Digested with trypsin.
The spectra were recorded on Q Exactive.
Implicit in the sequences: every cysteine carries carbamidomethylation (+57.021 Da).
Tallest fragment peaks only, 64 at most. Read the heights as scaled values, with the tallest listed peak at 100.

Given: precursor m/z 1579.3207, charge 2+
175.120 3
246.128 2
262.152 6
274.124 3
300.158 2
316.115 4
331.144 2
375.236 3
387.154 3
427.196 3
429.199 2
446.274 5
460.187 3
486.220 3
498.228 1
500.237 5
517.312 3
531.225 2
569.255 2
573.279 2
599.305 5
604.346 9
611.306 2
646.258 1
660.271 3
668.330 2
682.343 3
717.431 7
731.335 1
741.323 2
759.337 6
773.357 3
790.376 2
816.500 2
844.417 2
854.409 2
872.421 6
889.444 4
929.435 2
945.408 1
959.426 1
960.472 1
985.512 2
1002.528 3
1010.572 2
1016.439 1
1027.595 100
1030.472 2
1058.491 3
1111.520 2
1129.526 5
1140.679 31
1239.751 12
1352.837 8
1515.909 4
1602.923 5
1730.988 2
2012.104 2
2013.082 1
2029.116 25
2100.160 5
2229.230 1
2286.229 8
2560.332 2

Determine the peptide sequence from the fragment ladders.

Given a precursor m/z of 1579.3207 and a charge of 2+, the neutral mass equals 3156.627 Da.

The y ions, taken from the C-terminus, build up from water plus a proton (19.018):
y1 175.120: +156.102 = R
y2 262.152: +87.032 = S
y3 375.236: +113.084 = L/I
y4 446.274: +71.038 = A
y5 517.312: +71.038 = A
y6 604.346: +87.034 = S
y7 717.431: +113.085 = L/I
y8 816.500: +99.069 = V
y10 1027.595: +211.095 = a gap that could be N + P
y11 1140.679: +113.084 = L/I
y12 1239.751: +99.072 = V
y13 1352.837: +113.086 = L/I
y14 1515.909: +163.072 = Y
y15 1602.923: +87.014 = S
y16 1730.988: +128.065 = Q
y(n) 2029.116: +298.128 = a gap (residues unknown)
y(n) 2100.160: +71.044 = A
y(n) 2286.229: +186.069 = a gap that could be W, or A + D, or E + G
MH+ minus the last y ion: 871.41 = a gap (residues unknown)

Starting from a proton (1.007), the b series reads from the N-terminus:
b(n) 300.158: +299.151 = a gap that could be L/I + W
b(n) 429.199: +129.041 = E
b(n) 500.237: +71.038 = A
b(n) 599.305: +99.068 = V
b(n) 759.337: +160.032 = C(+57.02)
b(n) 872.421: +113.084 = L/I
b(n) 929.435: +57.014 = G
b(n) 1058.491: +129.056 = E
b(n) 1129.526: +71.035 = A

Result: <gap 299.151>EAVCLGEA<gap 298.128>QSYLVL<gap 211.095>VLSAALSR, incomplete where a mass is shown. Read L as L or I.

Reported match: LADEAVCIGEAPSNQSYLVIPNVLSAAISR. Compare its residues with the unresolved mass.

299.151: LAD, 299.148 by calculation
298.128: PSN, 298.128 by calculation
211.095: PN, 211.096 by calculation
The whole peptide comes to 3156.613 Da, against 3156.627 measured.

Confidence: secure, 99%
Fragment matches: y10+ at 1027.595, y11+ at 1140.679, y19+ at 2029.116, y12+ at 1239.751, y6+ at 604.346, y13+ at 1352.837, y22+ at 2286.229, y7+ at 717.431, b7+ at 759.337, b8+ at 872.421, y2+ at 262.152, y20+ at 2100.160, b6+ at 599.305, y15+ at 1602.923, b5+ at 500.237, b11+ at 1129.526, y4+ at 446.274, int ADE at 316.115, y14+ at 1515.909, y5+ at 517.312, int EAVC at 460.187, y1+ at 175.120, y3+ at 375.236, int PSNQ at 427.196, b10+ at 1058.491, int ADEA at 387.154, int CI at 274.124, b3+ at 300.158, y10-NH3+ at 1010.572, int CI-CO at 246.128, y19-NH3+ at 2012.104, b7-H2O+ at 741.323, int AVC at 331.144, b4+ at 429.199, b9+ at 929.435, y16+ at 1730.988, b8-H2O+ at 854.409, y8+ at 816.500, b11-H2O+ at 1111.520, y21+ at 2229.230